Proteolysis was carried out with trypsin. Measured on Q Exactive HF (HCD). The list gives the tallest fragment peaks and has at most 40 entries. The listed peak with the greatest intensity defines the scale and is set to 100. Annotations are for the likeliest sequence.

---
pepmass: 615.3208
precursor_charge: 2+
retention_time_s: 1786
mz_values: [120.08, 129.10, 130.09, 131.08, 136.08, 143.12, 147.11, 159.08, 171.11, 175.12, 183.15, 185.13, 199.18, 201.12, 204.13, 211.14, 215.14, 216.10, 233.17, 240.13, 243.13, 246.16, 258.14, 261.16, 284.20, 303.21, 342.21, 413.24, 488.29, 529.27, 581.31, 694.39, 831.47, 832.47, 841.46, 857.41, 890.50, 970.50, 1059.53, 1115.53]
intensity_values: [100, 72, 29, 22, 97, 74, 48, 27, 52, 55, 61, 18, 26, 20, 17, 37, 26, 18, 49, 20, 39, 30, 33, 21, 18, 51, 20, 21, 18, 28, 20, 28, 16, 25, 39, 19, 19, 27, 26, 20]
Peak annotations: 175.12 y1 | 303.21 y2 | 581.31 y4 | 694.39 y5 | 841.46 y6 | 1059.53 y8 | 171.11 b2 | 258.14 b3 | 240.13 b3-H2O | 143.12 a2 | 201.12 internal-LS | 233.17 internal-FI-CO | 261.16 internal-FI | 120.08 Imm-F | 136.08 Imm-Y
Top candidate: GLSMFIYDKR, 99%
Modifications: none
Molecular formula: C56H88N14O15S
Mass error: -0.3 ppm
Bond coverage: 7 of 9
Neutral mass: 1228.627 Da